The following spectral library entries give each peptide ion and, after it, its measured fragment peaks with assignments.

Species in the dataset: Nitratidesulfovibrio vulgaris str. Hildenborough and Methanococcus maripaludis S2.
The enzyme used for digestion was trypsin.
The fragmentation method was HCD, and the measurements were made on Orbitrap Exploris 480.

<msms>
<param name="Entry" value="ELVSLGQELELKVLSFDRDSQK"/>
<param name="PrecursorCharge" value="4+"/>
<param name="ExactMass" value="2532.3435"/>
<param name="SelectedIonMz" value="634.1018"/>
<moz>101.072 102.056 120.081 129.103 136.077 147.114 173.129 185.166 186.087 187.109 197.130 199.182 201.125 215.140 225.125 243.135 259.110 276.168 296.198 315.131 324.194 334.142 393.214 394.227 401.220 410.726 411.226 419.232 527.335 597.809 640.010 659.014 661.862 664.689 690.397 699.339 702.380 718.403 731.394 731.730 764.414 782.929 787.449 812.424 816.442 819.440 820.443 838.428 839.466 874.485 894.975 895.460 903.990 932.481 965.500 968.014 982.457 988.017 990.550 996.531 1053.075 1094.549 1095.555 1096.571</moz>
<abundance>74 96 111 290 94 102 418 80 174 91 153 122 169 652 79 356 130 84 84 78 109 209 140 243 115 112 183 92 191 69 146 103 82 615 95 121 243 114 200 303 86 164 331 162 81 519 999 94 257 85 129 150 431 69 72 92 173 80 110 609 88 85 131 145</abundance>
<assignment>"imm(Q)" "a1" "imm(F)" "y1-18" "" "y1" "SL-28 internal" "" "GQ internal" "VS internal" "" "" "SL internal" "a2" "b2-18" "b2" "" "" "" "GQE internal" "b3-18" "" "" "" "" "" "b4-18" "" "" "y10(2+)" "" "" "y11(2+)" "y17(3+)" "" "" "y18(3+)" "y12(2+)" "y19(3+)" "y19(3+) iso1" "y20(3+)" "y13(2+)" "" "" "" "" "" "b8-18" "y14(2+)" "" "y15-18(2+)" "y15-17(2+)" "y15(2+)" "" "" "y16(2+)" "y8" "y17-17(2+)" "" "y17(2+)" "y18(2+)" "" "y9" "y19(2+)"</assignment>
</msms>
Certainty: 0.90

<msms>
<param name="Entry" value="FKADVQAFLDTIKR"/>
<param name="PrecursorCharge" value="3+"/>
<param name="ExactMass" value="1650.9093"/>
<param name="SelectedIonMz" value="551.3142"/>
<moz>101.071 120.081 129.103 175.120 187.109 191.119 200.104 215.103 228.135 231.149 233.165 259.178 263.105 276.172 286.142 303.169 303.215 316.691 322.677 343.163 345.186 347.213 373.234 380.705 414.197 416.301 440.239 446.769 462.236 482.286 485.237 496.616 502.290 517.348 518.268 518.339 537.310 537.807 546.317 561.306 578.330 595.852 613.333 614.357 615.348 632.376 644.850 653.359 680.369 688.883 690.368 743.379 745.460 752.932 760.403 762.397 791.407 875.512 892.529 907.472 963.566 1035.532 1074.591 1091.629</moz>
<abundance>86 671 999 144 29 36 27 25 101 42 31 70 29 138 67 26 57 73 26 40 74 51 80 73 66 86 31 95 53 60 70 61 93 285 72 55 75 119 74 81 70 85 36 37 27 632 32 73 30 345 44 43 520 83 274 27 32 28 439 108 409 64 46 94</abundance>
<assignment>"imm(Q)" "imm(F)" "" "y1" "DV-28 internal" "" "QA internal" "DV internal" "VQ internal" "" "" "y4(2+)" "" "b2" "ADV internal" "" "y2" "y5(2+)" "" "DVQ internal" "b6(2+)" "b3" "y6(2+)" "b7(2+)" "ADVQ internal" "y3" "" "y7(2+)" "b4" "y8(2+)" "" "" "y13(3+)" "y4" "" "" "y9-18(2+)" "y9-17(2+)" "y9(2+)" "b5" "" "y10(2+)" "" "" "y5-17" "y5" "y11-17(2+)" "y11(2+)" "y12-17(2+)" "y12(2+)" "" "b7-17" "y6" "y13(2+)" "b7" "" "" "" "y7" "b8" "y8" "" "y9-17" "y9"</assignment>
</msms>
Certainty: 0.99

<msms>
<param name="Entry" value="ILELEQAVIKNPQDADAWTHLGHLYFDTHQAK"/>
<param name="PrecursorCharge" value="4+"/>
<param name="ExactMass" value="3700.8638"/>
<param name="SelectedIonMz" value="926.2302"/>
<moz>110.072 129.103 199.181 209.141 215.140 227.176 237.136 243.135 356.220 371.193 442.235 469.305 485.263 584.318 598.337 598.825 656.367 783.429 783.895 784.414 797.449 817.730 820.422 834.423 846.417 896.520 898.435 917.490 917.974 922.483 929.406 936.139 962.979 969.155 992.837 1009.500 1020.497 1021.484 1029.848 1035.525 1056.024 1056.998 1078.540 1092.505 1110.553 1113.536 1116.233 1122.561 1153.570 1159.244 1178.063 1195.637 1196.642 1196.949 1197.622 1226.086 1251.742 1272.079 1283.112 1284.584 1297.678 1316.643 1347.155 1403.700</moz>
<abundance>280 383 999 235 133 873 258 309 817 112 110 154 174 352 183 196 126 159 127 121 162 341 119 142 129 184 193 197 116 138 251 134 247 145 213 161 116 166 260 211 263 269 300 165 111 312 246 135 301 456 108 423 616 124 418 760 121 450 323 128 166 232 166 112</abundance>
<assignment>"imm(H)" "y1-18" "a2" "" "LE-28 internal" "b2" "" "LE internal" "b3" "LEQ internal" "LEQA internal" "b4" "LELE internal" "y5" "" "" "" "" "y13(2+)" "" "b7" "y21(3+)" "" "y14(2+)" "y7" "b8" "y23(3+)" "" "" "" "" "y24(3+)" "y16(2+)" "y25(3+)" "y26(3+)" "" "y17(2+)" "" "" "y27(3+)" "y18(2+)" "" "y28(3+)" "" "" "y19(2+)" "y29(3+)" "y9" "" "y30(3+)" "" "" "" "y31(3+)" "" "y21(2+)" "b11" "" "y22(2+)" "" "" "y11" "y23(2+)" "y24(2+)"</assignment>
</msms>
Certainty: 0.99

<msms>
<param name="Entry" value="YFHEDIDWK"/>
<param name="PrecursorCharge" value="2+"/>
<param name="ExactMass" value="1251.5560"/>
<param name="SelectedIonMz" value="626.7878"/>
<moz>110.072 120.081 129.102 130.086 136.076 147.113 159.092 170.061 183.113 183.150 211.108 228.135 244.094 260.198 267.109 283.145 285.135 288.171 298.156 315.183 316.166 333.193 340.151 357.178 382.135 389.242 404.208 430.191 448.200 467.223 471.720 473.182 475.220 495.223 502.323 529.204 545.253 561.305 577.243 592.234 610.248 618.283 642.285 676.330 692.270 731.434 732.438 757.321 768.334 777.352 787.367 796.328 805.370 885.345 894.502 895.495 920.380 942.429 1023.537 1024.546 1043.533 1078.463 1089.506 1138.584</moz>
<abundance>413 187 260 200 460 351 257 47 45 70 54 126 57 64 119 391 123 159 71 45 196 999 40 69 138 50 32 82 408 36 782 34 53 66 47 42 203 100 102 39 716 37 33 161 169 103 153 129 66 45 60 86 389 36 55 169 495 430 46 235 66 39 52 136</abundance>
<assignment>"imm(H)" "imm(F)" "y1-18" "y1-17" "imm(Y)" "y1" "imm(W)" "" "" "" "" "" "" "" "HE internal" "a2" "FH internal" "" "" "y2-18" "y2-17" "y2" "" "" "HED internal" "" "" "b3-18" "b3" "" "y7(2+)" "" "" "HEDI internal" "" "FHED internal" "y8(2+)" "y4" "b4" "" "" "" "" "y5" "b5" "" "" "" "" "" "y6-18" "" "y6" "" "" "" "b7" "y7" "" "" "" "" "y8" ""</assignment>
</msms>
Certainty: 0.99

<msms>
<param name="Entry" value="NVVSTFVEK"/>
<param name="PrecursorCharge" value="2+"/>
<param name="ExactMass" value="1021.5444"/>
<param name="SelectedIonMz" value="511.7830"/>
<moz>102.055 104.053 110.072 120.081 127.087 129.103 130.087 136.076 141.103 143.119 147.113 155.082 169.098 171.077 171.150 173.129 175.120 185.166 186.124 201.125 214.120 219.081 226.120 251.141 254.151 258.147 270.145 276.156 313.188 318.146 336.156 375.226 407.231 417.213 435.225 457.281 467.737 467.991 494.753 502.745 506.294 522.298 534.297 535.293 539.286 539.622 564.266 577.630 577.961 578.301 613.370 623.340 623.649 650.287 710.375 776.433 781.435 791.433 797.356 809.444 868.397 894.510 918.498 925.426</moz>
<abundance>30 24 133 68 82 176 32 100 104 23 87 55 119 33 25 29 72 27 999 23 314 48 37 25 24 49 32 76 53 54 43 95 38 64 108 70 57 73 38 27 25 78 36 26 40 52 39 56 57 32 42 99 24 31 447 33 36 45 37 830 45 24 117 120</abundance>
<assignment>"imm(E)" "" "" "imm(F)" "" "y1-18" "y1-17" "" "" "" "y1" "" "" "" "" "" "" "" "a2" "" "b2" "" "" "" "" "y2-18" "" "y2" "b3" "STF-18 internal" "STF internal" "y3" "" "" "VSTF internal" "" "" "" "" "" "" "y4" "" "" "" "" "" "" "" "" "" "y5" "" "" "y6" "" "" "y7-18" "" "y7" "" "" "" ""</assignment>
</msms>
Certainty: 0.99